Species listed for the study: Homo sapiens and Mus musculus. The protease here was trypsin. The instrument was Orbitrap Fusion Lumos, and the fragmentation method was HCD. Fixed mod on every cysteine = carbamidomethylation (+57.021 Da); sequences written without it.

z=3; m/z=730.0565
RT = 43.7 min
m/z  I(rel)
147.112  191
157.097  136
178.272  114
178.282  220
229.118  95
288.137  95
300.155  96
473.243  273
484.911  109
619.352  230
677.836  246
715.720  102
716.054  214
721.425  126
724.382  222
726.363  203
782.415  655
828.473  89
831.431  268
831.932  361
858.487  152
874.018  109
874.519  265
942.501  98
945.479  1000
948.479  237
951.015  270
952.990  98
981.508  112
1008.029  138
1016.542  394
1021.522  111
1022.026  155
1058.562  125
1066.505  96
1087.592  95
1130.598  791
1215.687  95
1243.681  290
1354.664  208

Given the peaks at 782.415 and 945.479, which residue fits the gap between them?
That is a gap of 163.064, so it matches tyrosine (Y) (residue mass 163.063).

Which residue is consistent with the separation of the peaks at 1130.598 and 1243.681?
gap=113.083; residue=leucine or isoleucine (L/I); residue mass=113.084

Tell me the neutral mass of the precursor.
2187.148 Da, obtained as 3 × (m/z − 1.00728).

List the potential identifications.
1. (+43.01)-LMTVRTITGNIYYARSGTK, fairly high, 85%
2. anything else, very low, 15%

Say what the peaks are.
| m/z | ion |
|---|---|
| 147.112 | y1 |
| 619.352 | y6 |
| 782.415 | y7 |
| 945.479 | y8 |
| 473.243 | y8++ |
| 1058.562 | y9 |
| 951.015 | y17++ |
| 157.097 | b1 |
| 288.137 | b2 |
| 858.487 | b7 |
| 1130.598 | b10 |
| 1243.681 | b11 |
| 942.501 | b16++ |
| 1021.522 | b18++ |
| 1008.029 | y18-NH3++ |
| 1215.687 | a11 |
| 724.382 | precursor-NH3+++ |
| 1022.026 | b18++ isotope |

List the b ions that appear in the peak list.
b1, b2, b7, b10, b11, b16 and b18.

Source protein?
Protein FAM83D (FAM83D, Q9H4H8, Homo sapiens), residues 218 to 236; the same sequence is also encoded elsewhere (other genes: 1).

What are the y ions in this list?
y1, y6, y7, y8, y9 and y17.

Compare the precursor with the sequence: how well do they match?
Theoretical m/z = 730.0563, thus error = +0.3 ppm.